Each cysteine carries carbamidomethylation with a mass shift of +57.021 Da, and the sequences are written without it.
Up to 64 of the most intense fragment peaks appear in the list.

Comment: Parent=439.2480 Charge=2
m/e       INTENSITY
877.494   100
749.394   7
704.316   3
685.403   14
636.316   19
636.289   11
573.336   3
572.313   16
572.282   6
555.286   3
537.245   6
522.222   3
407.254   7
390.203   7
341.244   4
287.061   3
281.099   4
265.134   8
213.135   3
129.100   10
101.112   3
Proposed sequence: KIVM(+15.99)GSAR
Confidence: high, 99%
Chemical formula: C36H68N12O11S; Bonds covered: 4 of 7; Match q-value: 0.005; Neutral mass: 876.481 Da
Interpreted peaks: 390.203: y4; 537.245: y5; 572.313: y6-CH4SO; 636.316: y6; 685.403: y7-CH4SO; 749.394: y7; 877.494: parent

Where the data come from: Sample details: organism: Helicobacter pylori. The digestion used trypsin.